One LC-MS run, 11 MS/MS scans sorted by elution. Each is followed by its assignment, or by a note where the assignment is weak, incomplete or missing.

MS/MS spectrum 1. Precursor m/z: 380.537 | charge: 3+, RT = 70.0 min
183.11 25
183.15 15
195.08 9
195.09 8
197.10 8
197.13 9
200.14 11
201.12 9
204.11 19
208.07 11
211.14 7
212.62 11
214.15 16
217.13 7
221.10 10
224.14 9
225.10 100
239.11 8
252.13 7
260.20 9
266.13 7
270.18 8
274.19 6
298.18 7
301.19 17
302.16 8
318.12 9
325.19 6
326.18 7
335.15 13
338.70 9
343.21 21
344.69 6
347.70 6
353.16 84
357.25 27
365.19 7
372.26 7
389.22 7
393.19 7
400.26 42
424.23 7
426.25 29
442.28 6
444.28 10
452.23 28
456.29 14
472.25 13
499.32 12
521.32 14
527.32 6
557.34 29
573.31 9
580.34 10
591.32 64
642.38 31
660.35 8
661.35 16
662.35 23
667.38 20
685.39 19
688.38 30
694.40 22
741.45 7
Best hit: SHQVPFST(-18.01)VR
Confidence: toss-up, 55%
Also possible: SHQVPFS(-18.01)TVR [long shot, 30%]
Protein match: Probable phosphoketolase (CT1524, Q8KCA0); Position in protein: 307-316
Peak labels for the first candidate:
- y2 +VR, 274.19
- y5 +FST(-18.01), 591.32
- y6 +P, 688.38
- y6++, 344.69
- b2 +SH, 225.10
- b3 +Q, 353.16
- b4 +V, 452.23
- y4-H2O, 426.25
- y5-H2O, 573.31
- b3-H2O, 335.15
- a2, 197.10
- a4, 424.23
- QVP internal, 325.19
- HQV internal, 365.19

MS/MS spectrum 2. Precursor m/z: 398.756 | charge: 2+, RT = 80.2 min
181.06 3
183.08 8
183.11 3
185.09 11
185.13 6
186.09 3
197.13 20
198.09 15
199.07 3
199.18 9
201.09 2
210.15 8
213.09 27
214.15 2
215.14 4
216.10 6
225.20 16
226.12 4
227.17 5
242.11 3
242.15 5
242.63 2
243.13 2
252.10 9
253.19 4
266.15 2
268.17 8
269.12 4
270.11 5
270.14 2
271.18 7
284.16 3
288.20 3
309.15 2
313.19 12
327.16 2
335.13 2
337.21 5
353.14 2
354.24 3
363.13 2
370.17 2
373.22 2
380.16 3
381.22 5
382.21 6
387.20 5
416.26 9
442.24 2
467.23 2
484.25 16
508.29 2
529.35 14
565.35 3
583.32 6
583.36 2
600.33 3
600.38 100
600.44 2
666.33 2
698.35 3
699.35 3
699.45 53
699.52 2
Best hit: PVAIQLR
Confidence: near certain, 98%
Molecular formula: C36H65N11O9; Protein match: AcrB/AcrD/AcrF family protein (CT2047, Q8KAV4); Position in protein: 778-784
Peak labels:
- y2 +LR, 288.20
- y3 +Q, 416.26
- y4 +I, 529.35
- y5 +A, 600.38
- y6 +V, 699.45
- b2 +PV, 197.13
- b3 +A, 268.17
- y2-NH3, 271.18
- y5-NH3, 583.36
- AI internal, 185.13
- IQ-CO internal, 214.15
- IQ internal, 242.15
- AIQ internal, 313.19

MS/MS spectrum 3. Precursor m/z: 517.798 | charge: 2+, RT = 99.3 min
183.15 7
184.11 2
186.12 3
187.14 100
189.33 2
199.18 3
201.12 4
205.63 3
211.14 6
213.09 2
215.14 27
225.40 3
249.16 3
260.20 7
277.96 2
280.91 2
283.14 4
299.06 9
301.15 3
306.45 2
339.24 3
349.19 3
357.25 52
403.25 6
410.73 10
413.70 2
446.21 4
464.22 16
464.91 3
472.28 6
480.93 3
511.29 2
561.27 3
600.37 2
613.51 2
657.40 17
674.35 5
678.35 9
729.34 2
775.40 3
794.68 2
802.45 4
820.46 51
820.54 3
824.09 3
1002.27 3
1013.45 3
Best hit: TLYGKDPLK
Confidence: near certain, 99%
Molecular formula: C48H79N11O14; Protein match: Heat shock protein, Hsp20 family (CT1970, Q8KB28); Position in protein: 4-12
Peak labels:
- y2 +LK, 260.20
- y3 +P, 357.25
- y4 +D, 472.28
- y5 +K, 600.37
- y6 +G, 657.40
- y7 +Y, 820.46
- y7++, 410.73
- b2 +TL, 215.14
- b6, 678.35
- b7 +P, 775.40
- y3-H2O, 339.24
- y7-H2O, 802.45
- a2, 187.14
- PL-CO internal, 183.15
- GK internal, 186.12
- PL internal, 211.14
- DP internal, 213.09
- GKD internal, 301.15
- YGK internal, 349.19
- YGKD internal, 464.22

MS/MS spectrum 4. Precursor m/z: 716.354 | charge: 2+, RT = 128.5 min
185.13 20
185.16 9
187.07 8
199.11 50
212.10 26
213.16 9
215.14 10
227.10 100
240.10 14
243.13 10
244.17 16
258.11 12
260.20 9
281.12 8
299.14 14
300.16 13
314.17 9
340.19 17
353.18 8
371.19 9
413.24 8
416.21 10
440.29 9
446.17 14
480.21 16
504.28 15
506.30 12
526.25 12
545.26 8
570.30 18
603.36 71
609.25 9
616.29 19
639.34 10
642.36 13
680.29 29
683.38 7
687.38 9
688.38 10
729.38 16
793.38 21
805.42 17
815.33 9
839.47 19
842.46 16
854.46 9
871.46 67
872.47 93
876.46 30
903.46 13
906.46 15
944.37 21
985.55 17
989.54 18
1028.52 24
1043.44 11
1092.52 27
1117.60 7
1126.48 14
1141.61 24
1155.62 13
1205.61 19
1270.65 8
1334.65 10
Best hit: PEIGELIAEAM(+15.99)DK
Confidence: near certain, 99%
Molecular formula: C61H102N14O23S; Protein match: Chaperonin GroEL (groEL, Q8KF02); Position in protein: 156-168
Peak labels:
- y4, 480.21
- y5 +E, 609.25
- y6 +A, 680.29
- y7 +I, 793.38
- y8 +L, 906.46
- y10 +GE, 1092.52
- y11 +I, 1205.61
- y12 +E, 1334.65
- b2 +PE, 227.10
- b3 +I, 340.19
- b5 +GE, 526.25
- b6 +L, 639.34
- y4-CH4SO, 416.21
- y5-CH4SO, 545.26
- y6-CH4SO, 616.29
- y7-CH4SO, 729.38
- y8-CH4SO, 842.46
- y10-CH4SO, 1028.52
- y11-CH4SO, 1141.61
- y12-CH4SO, 1270.65
- a2, 199.11
- EIG internal, 300.16
- IAE internal, 314.17
- IGEL internal, 413.24

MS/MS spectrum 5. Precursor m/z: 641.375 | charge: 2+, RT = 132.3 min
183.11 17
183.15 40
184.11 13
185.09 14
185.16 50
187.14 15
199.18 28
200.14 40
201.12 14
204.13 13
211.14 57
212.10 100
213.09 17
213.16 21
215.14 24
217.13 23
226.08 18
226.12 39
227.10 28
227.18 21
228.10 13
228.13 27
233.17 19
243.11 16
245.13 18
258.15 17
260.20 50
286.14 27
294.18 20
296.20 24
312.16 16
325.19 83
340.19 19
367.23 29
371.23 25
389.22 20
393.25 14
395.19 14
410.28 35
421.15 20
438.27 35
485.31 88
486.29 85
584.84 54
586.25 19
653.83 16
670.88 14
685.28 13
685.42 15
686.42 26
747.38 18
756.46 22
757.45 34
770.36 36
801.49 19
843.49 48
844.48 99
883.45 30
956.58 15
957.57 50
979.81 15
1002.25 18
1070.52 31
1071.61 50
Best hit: LPNISASIPQ(+0.98)LK
Confidence: very likely, 90%
Molecular formula: C58H100N14O18; Protein match: Isocitrate dehydrogenase [NADP] (icd, Q8KFH5); Position in protein: 84-95
Peak labels:
- y2 +LK, 260.20
- y4 +PQ(+0.98), 486.29
- y6 +SI, 686.42
- y7 +A, 757.45
- y8 +S, 844.48
- y9 +I, 957.57
- y10 +N, 1071.61
- y11++ +P, 584.84
- b2 +LP, 211.14
- b3 +N, 325.19
- b4 +I, 438.27
- y3-H2O, 371.23
- a2, 183.15
- a4, 410.28
- IPQ(+0.98) internal, 340.19

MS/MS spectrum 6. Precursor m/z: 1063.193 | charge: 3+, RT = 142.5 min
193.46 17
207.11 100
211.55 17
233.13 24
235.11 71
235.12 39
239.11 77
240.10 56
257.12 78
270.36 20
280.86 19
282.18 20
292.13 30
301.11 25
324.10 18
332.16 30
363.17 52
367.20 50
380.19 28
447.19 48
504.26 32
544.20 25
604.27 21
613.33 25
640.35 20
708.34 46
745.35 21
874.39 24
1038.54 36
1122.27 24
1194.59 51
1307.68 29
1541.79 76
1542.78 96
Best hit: AYQQPALPYADNALEPHISANTIGFHYGK as its M+1 isotope
Confidence: very likely, 85%
Also possible: none of these [long shot, 15%]
Molecular formula: C146H212N38O43; Protein match: Superoxide dismutase (sodB, Q8KD44); Position in protein: 2-30
Peak labels:
- y3 +YGK, 367.20
- y4 +H, 504.26
- y6 +GF, 708.34
- y11, 1194.59
- y12 +I, 1307.68
- y14 +PH, 1541.79
- b2 +AY, 235.11
- b3 +Q, 363.17
- a2, 207.11
- PAL internal, 282.18
- ADN internal, 301.11
- PYA internal, 332.16
- PYAD internal, 447.19
- PALPYA internal, 613.33
- y14 iso1, 1542.78

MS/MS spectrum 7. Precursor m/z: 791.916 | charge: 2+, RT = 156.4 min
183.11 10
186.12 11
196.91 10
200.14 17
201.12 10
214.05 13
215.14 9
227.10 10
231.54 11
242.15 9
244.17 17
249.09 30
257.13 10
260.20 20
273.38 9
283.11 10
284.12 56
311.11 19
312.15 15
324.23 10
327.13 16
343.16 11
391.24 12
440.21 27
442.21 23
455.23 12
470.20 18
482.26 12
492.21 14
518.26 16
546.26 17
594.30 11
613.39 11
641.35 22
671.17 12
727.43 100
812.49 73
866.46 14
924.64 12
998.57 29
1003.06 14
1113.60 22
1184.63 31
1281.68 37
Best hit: VAMPADWPNN(+0.98)LLIK
Confidence: toss-up, 45%
Also possible: VAMPADWPN(+0.98)NLLIK [toss-up, 40%]; none of these [long shot, 15%]
Protein match: Peroxiredoxin (CT1747, Q8KBN8); Position in protein: 162-175
Peak labels for the first candidate:
- y2 +IK, 260.20
- y7, 812.49
- y8 +W, 998.57
- y9 +D, 1113.60
- y10 +A, 1184.63
- y11 +P, 1281.68
- y11++, 641.35
- PAD internal, 284.12
- PNN(+0.98) internal, 327.13
- NN(+0.98)L internal, 343.16
- PNN(+0.98)L internal, 440.21
- PADW internal, 470.20

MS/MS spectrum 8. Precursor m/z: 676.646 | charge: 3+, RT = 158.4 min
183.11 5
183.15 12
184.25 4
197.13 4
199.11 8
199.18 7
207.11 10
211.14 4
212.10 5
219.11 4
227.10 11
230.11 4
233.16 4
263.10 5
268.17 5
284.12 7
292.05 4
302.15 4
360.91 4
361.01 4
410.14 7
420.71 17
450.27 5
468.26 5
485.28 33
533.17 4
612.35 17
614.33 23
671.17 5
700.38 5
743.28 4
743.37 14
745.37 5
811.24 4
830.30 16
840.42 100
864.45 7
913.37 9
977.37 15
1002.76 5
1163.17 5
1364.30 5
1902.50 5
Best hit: SFGEM(+15.99)FDFPLPEEPNVR as its M+1 isotope
Confidence: very likely, 90%
Molecular formula: C92H131N21O29S; Protein match: Serine protease (CT1447, Q8KCH4); Position in protein: 104-120
Peak labels:
- y4, 485.28
- y5 +E, 614.33
- y6 +E, 743.37
- y7 +P, 840.42
- y7++, 420.71
- b7, 830.30
- b8 +F, 977.37
- y4-NH3, 468.26
- b8-CH4SO, 913.37
- a2, 207.11
- PL-CO internal, 183.15
- PE-CO internal, 199.11
- PL internal, 211.14
- PN internal, 212.10
- PE internal, 227.10
- FD internal, 263.10
- M(+15.99)FD internal, 410.14

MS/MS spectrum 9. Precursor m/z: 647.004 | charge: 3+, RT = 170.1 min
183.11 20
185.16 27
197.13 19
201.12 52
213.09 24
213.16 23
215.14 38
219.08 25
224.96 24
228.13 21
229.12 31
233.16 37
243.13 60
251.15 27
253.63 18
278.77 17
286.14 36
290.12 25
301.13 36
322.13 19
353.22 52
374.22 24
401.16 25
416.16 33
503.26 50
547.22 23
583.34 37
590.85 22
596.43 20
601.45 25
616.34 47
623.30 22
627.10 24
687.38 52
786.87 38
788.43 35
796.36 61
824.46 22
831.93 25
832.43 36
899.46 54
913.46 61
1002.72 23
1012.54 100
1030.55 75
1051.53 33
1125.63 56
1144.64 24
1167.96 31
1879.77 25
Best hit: IDGLDYHILE(-18.01)TALEQAR
Confidence: likely, 75%
Also possible: IDGLD(-18.01)YHILETALEQAR [long shot, 10%]; none of these [long shot, 15%]
Protein match: Polyribonucleotide nucleotidyltransferase (pnp, Q8KBY3); Position in protein: 528-544
Peak labels for the first candidate:
- y3 +QAR, 374.22
- y4 +E, 503.26
- y5 +L, 616.34
- y6 +A, 687.38
- y7 +T, 788.43
- y8 +E(-18.01), 899.46
- y9 +L, 1012.54
- y10 +I, 1125.63
- y16++, 913.46
- b2 +ID, 229.12
- b3 +G, 286.14
- b7-H2O, 796.36
- a2, 201.12
- DGLD internal, 401.16
- DYH internal, 416.16

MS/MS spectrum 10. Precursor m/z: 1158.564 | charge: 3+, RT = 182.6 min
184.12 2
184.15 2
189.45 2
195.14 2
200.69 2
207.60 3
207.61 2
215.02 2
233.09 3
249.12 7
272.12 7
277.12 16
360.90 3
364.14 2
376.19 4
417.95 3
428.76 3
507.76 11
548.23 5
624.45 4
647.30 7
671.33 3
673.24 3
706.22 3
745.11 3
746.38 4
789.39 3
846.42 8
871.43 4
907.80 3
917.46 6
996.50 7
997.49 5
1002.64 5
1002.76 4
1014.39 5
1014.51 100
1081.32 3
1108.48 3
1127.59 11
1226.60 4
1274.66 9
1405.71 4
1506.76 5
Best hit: FEVDGVVFEDGSKLESDLTMFIPAGSGHSVFR as its M+1 isotope
Confidence: very likely, 90%
Molecular formula: C156H234N38O50S; Protein match: Sulfide-quinone reductase (CT1087, Q8KDG3); Position in protein: 226-257
Peak labels:
- y7, 789.39
- y8 +G, 846.42
- y9 +A, 917.46
- y10 +P, 1014.51
- y10++, 507.76
- y11 +I, 1127.59
- y12 +F, 1274.66
- y13 +M, 1405.71
- y14 +T, 1506.76
- b2 +FE, 277.12
- b3 +V, 376.19
- b5 +DG, 548.23
- b6 +V, 647.30
- b7 +V, 746.38
- y10-H2O, 996.50
- y10-NH3, 997.49
- a2, 249.12
- TM internal, 233.09
- VDG internal, 272.12

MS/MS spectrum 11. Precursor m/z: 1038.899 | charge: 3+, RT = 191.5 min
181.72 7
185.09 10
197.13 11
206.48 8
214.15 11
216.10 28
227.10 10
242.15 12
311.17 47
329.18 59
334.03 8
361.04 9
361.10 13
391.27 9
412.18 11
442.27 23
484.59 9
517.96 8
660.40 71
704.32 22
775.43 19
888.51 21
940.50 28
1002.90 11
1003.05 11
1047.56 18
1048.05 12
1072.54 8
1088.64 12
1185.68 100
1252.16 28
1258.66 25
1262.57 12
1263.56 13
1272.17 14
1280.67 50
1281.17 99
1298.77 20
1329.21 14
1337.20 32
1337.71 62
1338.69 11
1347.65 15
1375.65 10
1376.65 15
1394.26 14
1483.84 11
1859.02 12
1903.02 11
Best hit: ISQIIGPVVDVDFPEGQLPSILDALTVTR, carrying a sodium ion in place of a proton (+21.982 Da) at an undetermined site
Confidence: toss-up, 40%
Also possible: none of these [toss-up, 60%]
Peak labels:
- y6, 660.40
- y7 +D, 775.43
- y8 +L, 888.51
- y10 +SI, 1088.64
- y11 +P, 1185.68
- y12 +L, 1298.77
- y14 +GQ, 1483.84
- y23++, 1252.16
- y24++ +G, 1280.67
- y25++ +I, 1337.20
- b3 +ISQ, 329.18
- b4 +I, 442.27
- b12, 1258.66
- y24-NH3++, 1272.17
- b3-H2O, 311.17
- PS internal, 185.09
- PV internal, 197.13
- QI-CO internal, 214.15
- SQ internal, 216.10
- PE internal, 227.10
- QI internal, 242.15
- PEGQ internal, 412.18
- y24++ iso1, 1281.17
- y25++ iso1, 1337.71

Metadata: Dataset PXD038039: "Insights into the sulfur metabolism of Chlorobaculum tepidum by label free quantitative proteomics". Sampled organism(s): Chlorobaculum tepidum TLS. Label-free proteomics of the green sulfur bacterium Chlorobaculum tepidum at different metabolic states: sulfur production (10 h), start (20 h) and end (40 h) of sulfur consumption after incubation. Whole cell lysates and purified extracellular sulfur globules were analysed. Enzymatic digestion was performed using trypsin. Fragmentation technique: HCD.